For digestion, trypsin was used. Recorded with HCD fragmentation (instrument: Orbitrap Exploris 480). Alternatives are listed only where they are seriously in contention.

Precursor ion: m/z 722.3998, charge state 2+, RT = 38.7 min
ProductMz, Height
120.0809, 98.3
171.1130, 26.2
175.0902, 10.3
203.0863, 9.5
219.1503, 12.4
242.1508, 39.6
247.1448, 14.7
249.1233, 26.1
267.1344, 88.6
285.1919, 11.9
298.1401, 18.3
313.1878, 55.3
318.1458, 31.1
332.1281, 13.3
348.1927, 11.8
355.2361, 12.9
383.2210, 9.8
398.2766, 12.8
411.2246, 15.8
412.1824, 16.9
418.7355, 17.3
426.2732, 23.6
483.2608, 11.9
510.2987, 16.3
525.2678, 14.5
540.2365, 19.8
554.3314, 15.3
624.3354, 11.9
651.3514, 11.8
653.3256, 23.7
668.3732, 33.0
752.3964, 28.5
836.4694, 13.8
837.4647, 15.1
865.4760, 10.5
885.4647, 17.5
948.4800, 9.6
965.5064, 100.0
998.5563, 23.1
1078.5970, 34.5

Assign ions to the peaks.
120.0809 F immonium
171.1130 b2
219.1503 int. VF-28
242.1508 b3
247.1448 int. VF
249.1233 y2-18
267.1344 y2
285.1919 a4
298.1401 int. PAE
313.1878 b4
348.1927 y3-18
398.2766 a5
411.2246 int. PAEI
412.1824 int. NPAE
426.2732 b5
554.3314 b7
651.3514 b8-17
668.3732 b8
836.4694 b10
948.4800 b11-17
965.5064 b11
1078.5970 b12

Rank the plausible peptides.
{"VAAAIGANPAEIVFT": "99%"}

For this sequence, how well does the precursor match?
Expected m/z 722.3957; deviation +5.6 ppm.

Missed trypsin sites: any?
Count: 0.